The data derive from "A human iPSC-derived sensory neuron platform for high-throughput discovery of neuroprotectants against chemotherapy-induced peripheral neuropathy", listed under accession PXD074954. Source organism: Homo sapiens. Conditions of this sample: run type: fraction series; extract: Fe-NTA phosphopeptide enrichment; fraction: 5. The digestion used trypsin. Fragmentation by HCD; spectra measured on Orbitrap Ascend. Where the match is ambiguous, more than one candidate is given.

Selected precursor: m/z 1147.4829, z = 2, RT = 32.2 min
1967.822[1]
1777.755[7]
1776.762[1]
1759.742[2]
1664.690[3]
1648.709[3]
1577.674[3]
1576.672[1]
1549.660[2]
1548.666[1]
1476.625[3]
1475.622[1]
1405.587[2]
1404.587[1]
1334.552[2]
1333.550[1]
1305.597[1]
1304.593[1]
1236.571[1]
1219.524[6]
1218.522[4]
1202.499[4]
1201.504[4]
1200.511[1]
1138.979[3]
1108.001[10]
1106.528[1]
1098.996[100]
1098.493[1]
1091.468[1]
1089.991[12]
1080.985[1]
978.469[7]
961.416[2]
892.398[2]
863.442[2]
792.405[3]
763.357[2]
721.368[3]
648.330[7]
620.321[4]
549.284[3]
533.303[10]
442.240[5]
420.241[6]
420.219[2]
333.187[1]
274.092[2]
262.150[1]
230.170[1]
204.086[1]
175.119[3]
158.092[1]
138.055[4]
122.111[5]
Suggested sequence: (tmtpro)-DEATAADQES(ph)EDDLSASR
Probability correct: 99%
Calculated monoisotopic mass: 2292.9556 Da
Mass error: -1.9 ppm
Explained intensity: 30%
Bonds covered: 16 of 17
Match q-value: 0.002
Organism: Homo sapiens
Cleavage: one end was not made by the enzyme
Residues whose order the peaks leave open: E9-S10
Ion assignments:
y1	175.119
y2	262.150
y3	333.187
y4	420.219
y5	533.303
y6	648.330
y7	763.357
y8	892.398
b1	420.241
b2	549.284
b3	620.321
b4	721.368
b5	792.405
b6	863.442
b7	978.469
b8	1106.528
y1-NH3	158.092
y9-H3PO4	961.416
y12-H3PO4	1333.550
y13-H3PO4	1404.587
y14-H3PO4	1475.622
y15-H3PO4	1576.672
b10-H3PO4	1304.593
b12-H3PO4	1548.666
b14-H3PO4	1776.762
precursor-H3PO4 2+	1098.493
precursor-NH3 2+	1138.979
b10-H3PO4 13C	1305.597
y13-H3PO4 13C	1405.587
b12-H3PO4 13C	1549.660